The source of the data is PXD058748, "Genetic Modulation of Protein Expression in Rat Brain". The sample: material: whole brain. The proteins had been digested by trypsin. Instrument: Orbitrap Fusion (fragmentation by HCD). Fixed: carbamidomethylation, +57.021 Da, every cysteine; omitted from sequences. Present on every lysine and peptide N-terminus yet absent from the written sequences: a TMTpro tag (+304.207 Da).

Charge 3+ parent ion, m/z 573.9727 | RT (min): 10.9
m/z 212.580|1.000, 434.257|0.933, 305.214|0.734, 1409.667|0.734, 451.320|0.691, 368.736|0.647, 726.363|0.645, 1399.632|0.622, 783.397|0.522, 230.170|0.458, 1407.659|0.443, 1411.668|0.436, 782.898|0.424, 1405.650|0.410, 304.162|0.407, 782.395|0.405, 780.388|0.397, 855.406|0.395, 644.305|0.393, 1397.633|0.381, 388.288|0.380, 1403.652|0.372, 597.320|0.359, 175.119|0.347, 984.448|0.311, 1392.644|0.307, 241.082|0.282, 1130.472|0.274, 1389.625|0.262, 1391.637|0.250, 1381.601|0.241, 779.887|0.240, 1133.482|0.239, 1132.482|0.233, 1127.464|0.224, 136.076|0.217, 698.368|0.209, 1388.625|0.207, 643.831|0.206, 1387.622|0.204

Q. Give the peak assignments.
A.
mz,ion
136.08,imm(Y)
305.21,cleaved tag
368.74,y3²⁺
434.26,b1
451.32,y1
597.32,b2
643.83,y7²⁺
698.37,a3
726.36,b3
855.41,b4
984.45,b5

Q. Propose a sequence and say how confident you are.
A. EYEEEERK - 99%

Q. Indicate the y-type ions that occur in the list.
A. y1, y3 and y7.